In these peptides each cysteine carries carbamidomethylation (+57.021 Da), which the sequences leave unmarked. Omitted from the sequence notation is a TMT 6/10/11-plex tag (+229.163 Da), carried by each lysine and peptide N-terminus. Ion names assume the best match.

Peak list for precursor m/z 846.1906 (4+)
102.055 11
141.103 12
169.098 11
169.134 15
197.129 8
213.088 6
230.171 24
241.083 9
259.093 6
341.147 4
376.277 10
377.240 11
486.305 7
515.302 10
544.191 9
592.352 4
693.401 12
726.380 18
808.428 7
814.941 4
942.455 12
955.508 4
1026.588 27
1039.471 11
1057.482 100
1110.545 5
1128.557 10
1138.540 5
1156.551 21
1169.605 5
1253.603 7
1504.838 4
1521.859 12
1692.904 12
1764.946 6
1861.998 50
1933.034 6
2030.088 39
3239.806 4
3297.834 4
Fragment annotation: 102.055: imm. E, 141.103: PA-CO internal, 169.098: PA internal, 169.134: VP-CO internal, 197.129: VP internal, 213.088: PD internal, 230.171: cleaved tag, 341.147: PAGD internal, 376.277: y1, 377.240: b1, 486.305: a2, 544.191: PDTDD internal, 592.352: y3, 693.401: y4, 726.380: b4, 808.428: y5, 942.455: b6, 1039.471: b7-H2O, 1057.482: b7, 1128.557: a8, 1138.540: b8-H2O, 1156.551: b8, 1253.603: b9, 1504.838: y9-NH3, 1521.859: y9, 1764.946: y12, 1861.998: y13, 1933.034: y14, 2030.088: y15
Proposed sequence: FHPDTDDVPVPAPAGDQKEVDTSEK
Probability correct: 0.99
Monoisotopic mass: 3380.7345 Da
Error: -0.3 ppm
Bonds covered: 15 of 24
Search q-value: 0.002
From protein: Nucleobindin-1 (NUCB1, Q02818)
Neutral mass: 3380.733 Da
Order not fixed by the main ion series: H2-D4, T5-D6, A14-D16, Q17-V20, S23-E24

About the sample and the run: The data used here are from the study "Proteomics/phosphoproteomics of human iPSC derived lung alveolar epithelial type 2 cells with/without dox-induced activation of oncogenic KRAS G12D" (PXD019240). Origin (species): Homo sapiens. Sample details: strain: iPSC line with NKX2-1 GFP and SFTPC tdTomato reporters; material: iPSC-derived alveolar epithelial type 2 cells; genotype: doxycycline-inducible KRAS G12D in AAVS1; extract: whole proteome; tmt mix: doxycycline vs vehicle. Proteolytic enzyme: trypsin. What were the spectra measured on? Q Exactive HF-X. The software merged each recognised isotope cluster into one peak at charge 1.